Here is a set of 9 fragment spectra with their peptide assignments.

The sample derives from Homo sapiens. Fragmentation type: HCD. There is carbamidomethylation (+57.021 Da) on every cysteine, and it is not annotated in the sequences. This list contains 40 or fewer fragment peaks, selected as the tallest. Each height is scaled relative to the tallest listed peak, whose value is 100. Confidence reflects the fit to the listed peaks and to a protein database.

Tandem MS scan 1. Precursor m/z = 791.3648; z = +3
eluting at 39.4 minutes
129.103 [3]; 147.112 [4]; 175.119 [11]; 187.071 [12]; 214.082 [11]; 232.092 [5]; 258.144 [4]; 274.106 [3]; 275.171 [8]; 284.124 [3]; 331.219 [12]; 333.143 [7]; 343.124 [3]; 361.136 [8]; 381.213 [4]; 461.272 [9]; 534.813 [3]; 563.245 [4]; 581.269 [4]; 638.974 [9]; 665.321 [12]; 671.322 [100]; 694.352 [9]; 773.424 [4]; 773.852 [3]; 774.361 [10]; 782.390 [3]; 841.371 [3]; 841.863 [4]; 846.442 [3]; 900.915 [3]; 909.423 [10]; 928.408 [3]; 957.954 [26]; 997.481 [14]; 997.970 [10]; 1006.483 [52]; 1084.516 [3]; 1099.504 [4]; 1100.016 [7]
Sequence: SSGEPPGTLTSAMTHDEDLDRR
Match confidence: 90%
Annotated peaks: 175.119 [y1], 187.071 [internal-GE], 214.082 [b3-H2O], 232.092 [b3], 274.106 [internal-SGE], 284.124 [internal-GEP], 331.219 [y2], 333.143 [a4], 343.124 [b4-H2O], 361.136 [b4], 773.852 [y13++], 900.915 [y16-NH3++], 909.423 [y16++], 957.954 [y17++], 997.481 [y18-H2O++], 997.970 [y18-NH3++], 1006.483 [y18++], 1099.504 [b21++]

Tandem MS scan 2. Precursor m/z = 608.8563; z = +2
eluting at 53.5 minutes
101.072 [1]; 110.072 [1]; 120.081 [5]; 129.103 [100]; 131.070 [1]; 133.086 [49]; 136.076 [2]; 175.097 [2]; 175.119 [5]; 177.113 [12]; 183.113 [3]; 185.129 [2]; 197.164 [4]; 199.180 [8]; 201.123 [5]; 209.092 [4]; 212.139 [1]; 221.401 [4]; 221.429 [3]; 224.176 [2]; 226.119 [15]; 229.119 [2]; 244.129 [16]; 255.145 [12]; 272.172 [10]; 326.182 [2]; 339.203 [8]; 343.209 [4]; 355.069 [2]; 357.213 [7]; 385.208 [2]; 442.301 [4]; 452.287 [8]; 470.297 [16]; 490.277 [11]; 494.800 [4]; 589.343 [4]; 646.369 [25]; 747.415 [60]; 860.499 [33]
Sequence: LDKLTGVFAPR
Match confidence: 99%
Annotated peaks: 120.081 [imm F], 175.119 [y1], 201.123 [a2], 229.119 [b2], 244.129 [internal-DK], 255.145 [y2-NH3], 272.172 [y2], 326.182 [y3-NH3], 339.203 [b3-H2O], 343.209 [y3], 357.213 [b3], 442.301 [a4], 452.287 [b4-H2O], 470.297 [b4], 490.277 [y4], 494.800 [y9++], 589.343 [y5], 646.369 [y6], 747.415 [y7], 860.499 [y8]

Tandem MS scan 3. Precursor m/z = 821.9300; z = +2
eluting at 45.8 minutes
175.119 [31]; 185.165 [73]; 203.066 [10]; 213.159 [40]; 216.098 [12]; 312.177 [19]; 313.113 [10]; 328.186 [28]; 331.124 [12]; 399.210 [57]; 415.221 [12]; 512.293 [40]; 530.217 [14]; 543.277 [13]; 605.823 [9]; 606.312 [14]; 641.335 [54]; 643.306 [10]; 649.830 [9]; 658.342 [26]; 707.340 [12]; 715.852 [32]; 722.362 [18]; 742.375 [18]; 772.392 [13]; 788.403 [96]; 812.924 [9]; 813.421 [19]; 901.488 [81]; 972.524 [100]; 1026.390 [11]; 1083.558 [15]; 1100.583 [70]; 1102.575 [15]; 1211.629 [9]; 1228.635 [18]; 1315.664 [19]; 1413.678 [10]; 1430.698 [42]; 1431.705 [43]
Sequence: VIDSQQALFELSHR
Match confidence: 99%
Annotated peaks: 175.119 [y1], 185.165 [a2], 203.066 [internal-DS], 213.159 [b2], 216.098 [internal-SQ], 312.177 [y2], 313.113 [internal-DSQ-H2O], 328.186 [b3], 331.124 [internal-DSQ], 399.210 [y3], 415.221 [b4], 512.293 [y4], 543.277 [b5], 605.823 [y10-H2O++], 606.312 [y10-NH3++], 641.335 [y5], 649.830 [y11-NH3++], 658.342 [y11++], 707.340 [y12-NH3++], 715.852 [y12++], 742.375 [b7], 772.392 [y13++], 788.403 [y6], 812.924 [parent-H2O++], 813.421 [parent-NH3++], 901.488 [y7], 972.524 [y8], 1083.558 [y9-NH3], 1100.583 [y9], 1228.635 [y10], 1315.664 [y11], 1413.678 [y12-NH3], 1430.698 [y12], 1431.705 [y12 13C]

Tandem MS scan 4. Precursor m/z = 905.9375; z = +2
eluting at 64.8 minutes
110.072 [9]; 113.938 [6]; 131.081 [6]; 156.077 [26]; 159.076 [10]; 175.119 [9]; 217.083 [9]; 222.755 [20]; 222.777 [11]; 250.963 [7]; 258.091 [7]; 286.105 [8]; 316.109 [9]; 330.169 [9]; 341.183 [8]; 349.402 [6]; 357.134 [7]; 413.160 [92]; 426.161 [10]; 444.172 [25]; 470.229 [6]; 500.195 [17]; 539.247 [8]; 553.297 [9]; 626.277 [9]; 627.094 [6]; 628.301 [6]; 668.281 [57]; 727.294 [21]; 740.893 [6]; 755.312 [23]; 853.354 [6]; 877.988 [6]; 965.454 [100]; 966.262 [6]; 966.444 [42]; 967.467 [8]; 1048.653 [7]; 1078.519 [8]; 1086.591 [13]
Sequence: SASSELASLPLSPASPCH
Match confidence: 99%
Annotated peaks: 110.072 [imm H], 131.081 [a2], 156.077 [y1], 159.076 [b2], 217.083 [internal-SE], 258.091 [internal-PC], 316.109 [y2], 413.160 [y3], 444.172 [b5-H2O], 500.195 [y4], 553.297 [internal-PLSPAS], 628.301 [b7-H2O], 668.281 [y6], 755.312 [y7], 965.454 [y9], 1078.519 [y10]

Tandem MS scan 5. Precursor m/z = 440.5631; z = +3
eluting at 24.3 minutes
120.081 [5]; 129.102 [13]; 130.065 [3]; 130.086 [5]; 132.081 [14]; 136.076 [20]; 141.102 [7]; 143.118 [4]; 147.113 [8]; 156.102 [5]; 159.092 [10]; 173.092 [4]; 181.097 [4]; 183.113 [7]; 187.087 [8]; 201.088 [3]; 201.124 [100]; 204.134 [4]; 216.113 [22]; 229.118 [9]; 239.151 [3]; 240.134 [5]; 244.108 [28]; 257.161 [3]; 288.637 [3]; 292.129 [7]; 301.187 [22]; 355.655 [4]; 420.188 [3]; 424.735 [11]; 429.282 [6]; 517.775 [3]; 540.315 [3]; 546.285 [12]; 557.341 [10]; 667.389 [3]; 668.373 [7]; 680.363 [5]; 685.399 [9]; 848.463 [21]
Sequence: DLGWYQQKPGK
Match confidence: 99%
Annotated peaks: 129.102 [y1-H2O], 130.086 [y1-NH3], 136.076 [imm Y], 147.113 [y1], 159.092 [imm W], 201.124 [a2], 204.134 [y2], 216.113 [internal-GW-CO], 229.118 [b2], 244.108 [internal-GW], 257.161 [internal-QK], 292.129 [internal-YQ], 301.187 [y3], 420.188 [internal-YQQ], 424.735 [y7++], 429.282 [y4], 517.775 [y8++], 540.315 [y5-NH3], 546.285 [y9++], 557.341 [y5], 668.373 [y6-NH3], 685.399 [y6], 848.463 [y7]

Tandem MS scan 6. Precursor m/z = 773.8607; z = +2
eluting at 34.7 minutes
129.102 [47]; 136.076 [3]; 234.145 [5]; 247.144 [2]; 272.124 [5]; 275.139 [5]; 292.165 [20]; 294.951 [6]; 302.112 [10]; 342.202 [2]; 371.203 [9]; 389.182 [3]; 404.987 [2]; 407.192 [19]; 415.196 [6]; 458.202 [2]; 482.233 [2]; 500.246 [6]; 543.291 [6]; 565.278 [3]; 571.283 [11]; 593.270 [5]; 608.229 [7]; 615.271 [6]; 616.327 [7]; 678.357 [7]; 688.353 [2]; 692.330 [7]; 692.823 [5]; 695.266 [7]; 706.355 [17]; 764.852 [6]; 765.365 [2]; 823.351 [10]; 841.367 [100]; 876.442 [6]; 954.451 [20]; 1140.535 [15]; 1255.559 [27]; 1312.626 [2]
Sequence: YKDWLPEDEHSK
Match confidence: 99%
Annotated peaks: 129.102 [y1-H2O], 136.076 [imm Y], 234.145 [y2], 275.139 [b2-NH3], 292.165 [b2], 302.112 [internal-DW], 371.203 [y3], 389.182 [b3-H2O], 407.192 [b3], 415.196 [internal-DWL], 482.233 [y4-H2O], 500.246 [y4], 543.291 [internal-KDWL], 565.278 [a4], 593.270 [b4], 608.229 [internal-PEDEH], 615.271 [y5], 678.357 [a5], 692.330 [y11++], 695.266 [internal-PEDEHS], 706.355 [b5], 764.852 [parent-H2O++], 823.351 [y7-H2O], 841.367 [y7], 954.451 [y8], 1140.535 [y9], 1255.559 [y10]

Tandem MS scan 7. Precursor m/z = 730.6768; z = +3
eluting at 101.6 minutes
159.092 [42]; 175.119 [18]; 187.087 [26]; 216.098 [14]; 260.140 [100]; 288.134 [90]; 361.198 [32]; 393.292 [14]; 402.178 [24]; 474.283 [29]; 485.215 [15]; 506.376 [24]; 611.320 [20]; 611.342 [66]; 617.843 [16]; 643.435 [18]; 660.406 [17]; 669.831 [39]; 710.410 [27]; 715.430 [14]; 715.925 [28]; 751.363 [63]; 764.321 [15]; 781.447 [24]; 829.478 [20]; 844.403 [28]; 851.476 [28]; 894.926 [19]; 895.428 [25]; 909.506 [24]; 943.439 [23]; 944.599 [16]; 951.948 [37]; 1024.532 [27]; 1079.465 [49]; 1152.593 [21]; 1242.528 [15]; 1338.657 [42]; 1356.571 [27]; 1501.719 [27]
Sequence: TWNTWYGEQDQAVHLWR
Match confidence: 99%
Annotated peaks: 159.092 [imm W], 175.119 [y1], 216.098 [internal-NT], 260.140 [a2], 288.134 [b2], 361.198 [y2], 402.178 [b3], 474.283 [y3], 485.215 [b4-H2O], 611.342 [y4], 669.831 [y11++], 710.410 [y5], 751.363 [y12++], 781.447 [y6], 844.403 [y13++], 894.926 [y14++], 895.428 [y14++ 13C], 909.506 [y7], 943.439 [y15-NH3++], 951.948 [y15++], 1024.532 [y8], 1152.593 [y9], 1338.657 [y11], 1501.719 [y12]

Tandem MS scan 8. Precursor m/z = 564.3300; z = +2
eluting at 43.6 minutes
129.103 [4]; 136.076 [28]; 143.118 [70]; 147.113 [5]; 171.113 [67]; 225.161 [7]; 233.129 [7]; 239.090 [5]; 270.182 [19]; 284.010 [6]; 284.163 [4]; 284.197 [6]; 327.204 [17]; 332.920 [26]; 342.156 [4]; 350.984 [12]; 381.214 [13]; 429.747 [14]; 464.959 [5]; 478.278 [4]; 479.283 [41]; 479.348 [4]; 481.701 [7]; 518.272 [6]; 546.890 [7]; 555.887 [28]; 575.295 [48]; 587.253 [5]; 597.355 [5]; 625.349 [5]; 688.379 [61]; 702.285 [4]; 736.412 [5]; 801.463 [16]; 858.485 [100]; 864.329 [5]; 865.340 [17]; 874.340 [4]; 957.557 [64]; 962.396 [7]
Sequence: AVVGILGHFSK
Match confidence: 90%
Annotated peaks: 129.103 [y1-H2O], 143.118 [a2], 147.113 [y1], 171.113 [b2], 270.182 [b3], 284.197 [internal-GIL], 327.204 [b4], 342.156 [internal-GHF], 381.214 [y3], 429.747 [y8++], 479.283 [y9++], 518.272 [y4], 575.295 [y5], 688.379 [y6], 801.463 [y7], 858.485 [y8], 957.557 [y9]

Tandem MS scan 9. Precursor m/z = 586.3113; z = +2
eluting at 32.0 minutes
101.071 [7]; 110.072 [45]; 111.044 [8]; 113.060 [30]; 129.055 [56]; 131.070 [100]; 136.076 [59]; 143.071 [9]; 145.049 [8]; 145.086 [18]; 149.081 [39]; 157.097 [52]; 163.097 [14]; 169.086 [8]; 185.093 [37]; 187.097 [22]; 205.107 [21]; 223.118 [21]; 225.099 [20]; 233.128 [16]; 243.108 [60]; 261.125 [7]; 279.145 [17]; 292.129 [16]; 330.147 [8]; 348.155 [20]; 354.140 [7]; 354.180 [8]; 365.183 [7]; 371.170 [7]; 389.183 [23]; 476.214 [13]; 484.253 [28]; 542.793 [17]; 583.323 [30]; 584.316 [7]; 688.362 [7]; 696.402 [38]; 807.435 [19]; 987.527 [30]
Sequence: SPYQLVLQHS
Match confidence: 99%
Annotated peaks: 101.071 [imm Q], 110.072 [imm H], 136.076 [imm Y], 157.097 [a2], 185.093 [b2], 225.099 [y2-H2O], 233.128 [internal-PY-CO], 243.108 [y2], 261.125 [internal-PY], 292.129 [internal-YQ], 330.147 [b3-H2O], 348.155 [b3], 354.140 [y3-NH3], 371.170 [y3], 389.183 [internal-PYQ], 476.214 [b4], 484.253 [y4], 542.793 [y9++], 583.323 [y5], 688.362 [b6], 696.402 [y6], 807.435 [y7-NH3], 987.527 [y8]